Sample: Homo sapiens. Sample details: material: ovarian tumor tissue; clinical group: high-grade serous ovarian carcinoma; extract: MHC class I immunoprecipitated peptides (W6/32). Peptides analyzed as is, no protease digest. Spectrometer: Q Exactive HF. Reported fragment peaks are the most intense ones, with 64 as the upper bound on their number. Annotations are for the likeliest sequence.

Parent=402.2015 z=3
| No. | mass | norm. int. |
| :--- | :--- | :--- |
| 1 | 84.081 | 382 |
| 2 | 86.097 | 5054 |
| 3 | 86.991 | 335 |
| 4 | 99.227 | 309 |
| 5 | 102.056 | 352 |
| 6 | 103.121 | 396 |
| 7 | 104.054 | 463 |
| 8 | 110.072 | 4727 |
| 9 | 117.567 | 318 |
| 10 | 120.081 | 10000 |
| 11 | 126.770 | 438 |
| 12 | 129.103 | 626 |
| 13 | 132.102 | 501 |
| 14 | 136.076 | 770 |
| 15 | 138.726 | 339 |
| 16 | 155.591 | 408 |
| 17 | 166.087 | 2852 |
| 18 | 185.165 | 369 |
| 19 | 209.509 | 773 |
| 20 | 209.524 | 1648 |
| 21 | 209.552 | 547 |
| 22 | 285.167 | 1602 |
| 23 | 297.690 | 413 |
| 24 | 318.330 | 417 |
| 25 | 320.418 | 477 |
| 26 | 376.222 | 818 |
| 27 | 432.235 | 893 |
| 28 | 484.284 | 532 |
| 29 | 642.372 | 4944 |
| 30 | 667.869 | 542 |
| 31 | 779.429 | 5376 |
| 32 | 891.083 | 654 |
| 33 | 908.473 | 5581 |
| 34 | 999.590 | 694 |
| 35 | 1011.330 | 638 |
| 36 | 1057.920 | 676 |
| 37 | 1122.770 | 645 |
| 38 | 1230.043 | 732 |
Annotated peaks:
166.087	y1 +F
285.167	b2 +RQ
432.235	b3 +F
642.372	b5 +PL
779.429	b6 +H
908.473	b7 +E
86.097	immonium L/I
102.056	immonium E
104.054	immonium M
110.072	immonium H
120.081	immonium F
Rank 1: RQFPLHEMF
Posterior probability: 99%
Modified residues: none
Formula: C56H81N15O13S
Intensity explained: 73%
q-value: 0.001
Protein: Carabin (TBC1D10C, Q8IV04)
Position in protein: 141-149
Precursor neutral mass: 1203.583 Da
Order taken from the database: R1-Q2, P4-L5